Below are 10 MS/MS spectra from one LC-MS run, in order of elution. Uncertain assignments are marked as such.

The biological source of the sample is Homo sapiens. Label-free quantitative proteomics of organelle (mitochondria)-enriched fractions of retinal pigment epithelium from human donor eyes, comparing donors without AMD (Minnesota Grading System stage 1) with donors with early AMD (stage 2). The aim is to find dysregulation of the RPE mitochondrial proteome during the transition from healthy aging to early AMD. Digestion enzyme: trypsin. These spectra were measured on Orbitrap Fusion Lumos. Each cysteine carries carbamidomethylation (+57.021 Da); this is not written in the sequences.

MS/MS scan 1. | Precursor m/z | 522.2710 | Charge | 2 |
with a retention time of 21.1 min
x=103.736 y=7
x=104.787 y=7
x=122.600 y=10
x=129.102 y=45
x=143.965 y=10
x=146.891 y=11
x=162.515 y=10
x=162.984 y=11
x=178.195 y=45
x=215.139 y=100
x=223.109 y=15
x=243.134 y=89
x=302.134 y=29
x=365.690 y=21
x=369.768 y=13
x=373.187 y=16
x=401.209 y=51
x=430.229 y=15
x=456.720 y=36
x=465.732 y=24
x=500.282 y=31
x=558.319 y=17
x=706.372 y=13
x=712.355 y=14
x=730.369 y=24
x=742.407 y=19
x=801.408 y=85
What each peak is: 302.134 y3; 430.229 y4; 558.319 y5; 730.369 y7; 365.690 y7^2+; 801.408 y8; 401.209 y8^2+; 465.732 y9^2+; 243.134 b2; 742.407 b7; 712.355 y7-18; 456.720 y9-18^2+; 215.139 a2
Proposed sequence: LEAGDKKPDA (0.99)
Chemical formula: C44H74N12O17 | Calculated mass: 1042.5295 Da | Stretches of unproven order: G4-D5, P8-A10

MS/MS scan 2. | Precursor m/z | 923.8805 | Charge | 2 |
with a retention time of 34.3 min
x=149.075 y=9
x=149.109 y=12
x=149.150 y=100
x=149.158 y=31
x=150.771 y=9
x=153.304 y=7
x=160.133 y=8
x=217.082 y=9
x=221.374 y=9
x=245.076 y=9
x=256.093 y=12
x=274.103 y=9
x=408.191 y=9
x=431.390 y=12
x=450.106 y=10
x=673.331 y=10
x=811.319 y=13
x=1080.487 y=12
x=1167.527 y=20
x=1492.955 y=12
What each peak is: 408.191 y3; 811.319 y6; 1080.487 y9; 1167.527 y10; 274.103 b3; 256.093 b3-18
Proposed sequence: GTDEYNSGVICENTCK (0.90)
Chemical formula: C73H115N21O31S2 | Calculated mass: 1845.7509 Da | Stretches of unproven order: G1-D3, E4-N6, G8-I10, C11-N13, T14-K16

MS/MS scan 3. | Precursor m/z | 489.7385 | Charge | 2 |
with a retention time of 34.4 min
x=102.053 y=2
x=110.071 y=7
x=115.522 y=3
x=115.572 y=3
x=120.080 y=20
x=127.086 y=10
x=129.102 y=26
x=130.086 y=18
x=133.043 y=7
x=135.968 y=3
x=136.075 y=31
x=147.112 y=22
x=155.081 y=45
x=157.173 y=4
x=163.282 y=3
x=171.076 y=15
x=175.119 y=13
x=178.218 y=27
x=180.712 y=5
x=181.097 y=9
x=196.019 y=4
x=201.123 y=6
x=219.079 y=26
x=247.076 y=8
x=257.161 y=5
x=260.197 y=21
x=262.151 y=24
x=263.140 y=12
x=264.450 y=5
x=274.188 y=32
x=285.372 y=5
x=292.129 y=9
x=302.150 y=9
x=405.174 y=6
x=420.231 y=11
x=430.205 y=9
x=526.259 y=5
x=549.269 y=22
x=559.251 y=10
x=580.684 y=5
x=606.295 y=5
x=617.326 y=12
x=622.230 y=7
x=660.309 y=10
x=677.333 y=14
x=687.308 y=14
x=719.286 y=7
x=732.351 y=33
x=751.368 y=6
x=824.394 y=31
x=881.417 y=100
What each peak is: 147.112 y1; 260.197 y2; 420.231 y3; 549.269 y4; 677.333 y5; 824.394 y6; 881.417 y7; 155.081 b2; 302.150 b3; 430.205 b4; 559.251 b5; 719.286 b6; 129.102 y1-18; 130.086 y1-17; 660.309 y5-17; 127.086 a2; 405.174 int FQE; 102.053 imm(E); 120.080 imm(F); 133.043 imm(C(cam))
Proposed sequence: PGFQECIK (0.99)
Chemical formula: C43H67N11O13S | Calculated mass: 977.4641 Da | Stretches of unproven order: none

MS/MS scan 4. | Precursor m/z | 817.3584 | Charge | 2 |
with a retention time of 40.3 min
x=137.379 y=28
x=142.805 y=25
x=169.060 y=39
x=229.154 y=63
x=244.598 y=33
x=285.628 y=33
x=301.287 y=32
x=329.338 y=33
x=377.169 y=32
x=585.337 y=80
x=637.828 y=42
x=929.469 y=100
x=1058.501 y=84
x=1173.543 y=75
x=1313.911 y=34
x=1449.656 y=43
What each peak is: 229.154 y2; 585.337 y5; 929.469 y9; 1058.501 y10; 1173.543 y11; 169.060 b2-17
Proposed sequence: GQGSMDEGTADERAPL (0.90)
Chemical formula: C64H104N20O28S | Calculated mass: 1632.7050 Da | Stretches of unproven order: G1-M5, G8-D11, E12-A14, P15-L16

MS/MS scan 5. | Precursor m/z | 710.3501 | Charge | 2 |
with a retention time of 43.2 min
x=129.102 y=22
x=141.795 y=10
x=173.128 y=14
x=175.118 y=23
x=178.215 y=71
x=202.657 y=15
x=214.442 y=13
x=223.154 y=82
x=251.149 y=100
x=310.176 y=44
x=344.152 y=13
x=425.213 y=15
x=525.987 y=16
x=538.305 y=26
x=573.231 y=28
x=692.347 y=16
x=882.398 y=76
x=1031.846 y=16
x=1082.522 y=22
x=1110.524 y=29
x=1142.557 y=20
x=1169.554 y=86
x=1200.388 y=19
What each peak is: 310.176 y2; 882.398 y7; 1082.522 y9; 1169.554 y10; 251.149 b2; 425.213 b4; 538.305 b5; 1110.524 b10; 129.102 y1-18; 223.154 a2; 573.231 int PTQMD
Proposed sequence: HLSSLPTQMDYK (0.90)
Chemical formula: C62H98N16O20S | Calculated mass: 1418.6864 Da | Stretches of unproven order: H1-L2, P6-D10, Y11-K12

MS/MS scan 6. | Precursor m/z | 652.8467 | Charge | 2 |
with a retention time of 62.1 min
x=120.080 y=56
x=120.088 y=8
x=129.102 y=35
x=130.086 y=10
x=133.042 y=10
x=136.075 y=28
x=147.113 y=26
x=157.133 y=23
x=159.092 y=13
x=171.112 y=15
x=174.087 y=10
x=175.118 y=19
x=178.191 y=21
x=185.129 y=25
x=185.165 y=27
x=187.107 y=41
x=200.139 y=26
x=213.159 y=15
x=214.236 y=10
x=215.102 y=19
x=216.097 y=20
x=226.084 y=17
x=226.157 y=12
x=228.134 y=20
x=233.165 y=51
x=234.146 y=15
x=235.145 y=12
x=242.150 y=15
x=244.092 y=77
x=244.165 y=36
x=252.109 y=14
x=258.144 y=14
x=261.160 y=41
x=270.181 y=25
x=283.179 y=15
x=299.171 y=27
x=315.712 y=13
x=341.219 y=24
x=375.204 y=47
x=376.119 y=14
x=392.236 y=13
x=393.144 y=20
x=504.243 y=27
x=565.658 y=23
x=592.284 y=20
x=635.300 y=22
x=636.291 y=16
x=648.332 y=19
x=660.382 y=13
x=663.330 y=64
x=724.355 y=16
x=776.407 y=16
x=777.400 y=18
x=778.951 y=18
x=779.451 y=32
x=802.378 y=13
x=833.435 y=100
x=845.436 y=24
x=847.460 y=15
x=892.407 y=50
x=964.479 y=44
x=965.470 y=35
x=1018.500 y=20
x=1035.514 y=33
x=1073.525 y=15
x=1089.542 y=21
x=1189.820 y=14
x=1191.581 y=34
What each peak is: 147.113 y1; 234.146 y2; 592.284 y6; 663.330 y7; 776.407 y8; 833.435 y9; 964.479 y10; 1035.514 y11; 171.112 b2; 270.181 b3; 341.219 b4; 129.102 y1-18; 130.086 y1-17; 1018.500 y11-17; 216.097 int AGS; 228.134 int GVA; 242.150 int GIA; 299.171 int GIAG
Proposed sequence: IGVAMGIAGSDVSK (0.99)
Chemical formula: C55H97N15O19S | Calculated mass: 1303.6806 Da | Stretches of unproven order: I1-G2, G9-V12

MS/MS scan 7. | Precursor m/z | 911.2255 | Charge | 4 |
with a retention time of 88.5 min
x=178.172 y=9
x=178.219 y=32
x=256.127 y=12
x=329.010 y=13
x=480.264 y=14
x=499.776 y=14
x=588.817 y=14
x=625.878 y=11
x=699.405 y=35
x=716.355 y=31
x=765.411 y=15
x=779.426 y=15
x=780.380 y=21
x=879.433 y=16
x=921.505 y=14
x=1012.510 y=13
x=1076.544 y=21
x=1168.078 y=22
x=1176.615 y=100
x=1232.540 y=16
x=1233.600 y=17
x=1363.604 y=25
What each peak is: 765.411 y7; 921.505 y9; 1176.615 y12; 588.817 y12^2+; 1012.510 b19^2+; 1076.544 b20^2+; 256.127 b3-18; 1168.078 b22-17^2+
Proposed sequence: SSVLTLTPKPQDHGTSLTCQVTLPGTGVTTTSTVR selected as M+1 (0.60)

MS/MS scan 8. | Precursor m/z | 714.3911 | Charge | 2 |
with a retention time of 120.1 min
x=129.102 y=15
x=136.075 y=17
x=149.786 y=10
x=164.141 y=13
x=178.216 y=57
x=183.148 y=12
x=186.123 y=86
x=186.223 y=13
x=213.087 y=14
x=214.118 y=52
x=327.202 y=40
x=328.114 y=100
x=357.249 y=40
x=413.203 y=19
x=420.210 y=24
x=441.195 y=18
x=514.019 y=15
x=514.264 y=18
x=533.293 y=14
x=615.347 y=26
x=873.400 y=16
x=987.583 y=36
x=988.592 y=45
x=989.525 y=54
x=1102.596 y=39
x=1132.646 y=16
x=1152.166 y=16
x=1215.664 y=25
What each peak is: 357.249 y3; 987.583 y9; 213.087 b2; 328.114 b3; 441.195 b4; 873.400 b8; 129.102 y1-18; 413.203 a4
Proposed sequence: PDDLPFSTVVPLK (0.90)
Chemical formula: C67H106N14O20 | Calculated mass: 1426.7708 Da | Stretches of unproven order: P1-D2, P5-T8, P11-K13

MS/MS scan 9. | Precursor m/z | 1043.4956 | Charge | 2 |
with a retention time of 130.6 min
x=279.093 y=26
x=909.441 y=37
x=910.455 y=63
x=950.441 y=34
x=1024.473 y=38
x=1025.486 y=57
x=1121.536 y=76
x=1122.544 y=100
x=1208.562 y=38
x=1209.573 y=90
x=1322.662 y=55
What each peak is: 909.441 y7; 1024.473 y8; 1121.536 y9; 1208.562 y10; 1122.544 y9 M+1
Proposed sequence: SNFDSTLISPN[Deamidated]SVFSQWR (0.40); or SNFDSTLISPNSVFSQ[Deamidated]WR (0.15)

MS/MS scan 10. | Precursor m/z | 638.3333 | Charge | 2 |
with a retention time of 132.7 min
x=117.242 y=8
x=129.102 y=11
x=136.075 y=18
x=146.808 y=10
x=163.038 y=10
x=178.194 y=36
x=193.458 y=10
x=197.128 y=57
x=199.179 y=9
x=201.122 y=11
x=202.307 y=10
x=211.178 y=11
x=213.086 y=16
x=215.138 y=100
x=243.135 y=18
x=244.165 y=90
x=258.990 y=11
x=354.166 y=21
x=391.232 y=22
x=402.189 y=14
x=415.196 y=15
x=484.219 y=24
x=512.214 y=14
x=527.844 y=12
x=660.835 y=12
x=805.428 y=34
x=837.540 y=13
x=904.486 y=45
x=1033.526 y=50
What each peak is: 244.165 y2; 391.232 y3; 805.428 y7; 904.486 y8; 1033.526 y9; 243.135 b2; 129.102 y1-18; 354.166 b3-18; 215.138 a2; 415.196 int D[Dehydrated]GFL
Proposed sequence: EIEVD[Dehydrated]GFLFPK (0.85)
Chemical formula: C62H90N12O17 | Calculated mass: 1274.6547 Da | Stretches of unproven order: E1-I2, D5-L8, P10-K11